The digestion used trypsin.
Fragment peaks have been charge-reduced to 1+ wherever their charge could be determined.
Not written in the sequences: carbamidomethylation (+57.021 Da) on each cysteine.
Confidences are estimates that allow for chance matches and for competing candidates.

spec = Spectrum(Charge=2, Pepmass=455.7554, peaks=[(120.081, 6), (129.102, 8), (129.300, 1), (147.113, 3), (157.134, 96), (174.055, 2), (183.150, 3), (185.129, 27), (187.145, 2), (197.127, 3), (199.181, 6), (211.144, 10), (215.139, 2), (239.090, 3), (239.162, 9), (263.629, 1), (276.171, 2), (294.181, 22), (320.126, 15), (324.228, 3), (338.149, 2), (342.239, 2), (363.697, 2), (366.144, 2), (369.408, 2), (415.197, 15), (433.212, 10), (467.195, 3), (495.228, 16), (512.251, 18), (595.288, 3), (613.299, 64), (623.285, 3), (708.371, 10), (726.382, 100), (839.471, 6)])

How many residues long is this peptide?
It contains 7 residues.

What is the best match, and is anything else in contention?
ALLTW[Dioxidation]FK, 0.90

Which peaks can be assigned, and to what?
147.113 -> y1, 294.181 -> y2, 512.251 -> y3, 613.299 -> y4, 726.382 -> y5, 363.697 -> y5^2, 839.471 -> y6, 185.129 -> b2, 129.102 -> y1-H2O, 276.171 -> y2-H2O, 495.228 -> y3-NH3, 595.288 -> y4-H2O, 708.371 -> y5-H2O, 157.134 -> a2, 187.145 -> internal-LT-CO, 197.127 -> internal-LT-H2O, 215.139 -> internal-LT, 320.126 -> internal-TW[Dioxidation], 338.149 -> internal-W[Dioxidation]F-CO, 366.144 -> internal-W[Dioxidation]F, 415.197 -> internal-LTW[Dioxidation]-H2O, 433.212 -> internal-LTW[Dioxidation], 467.195 -> internal-TW[Dioxidation]F, 120.081 -> imm(F)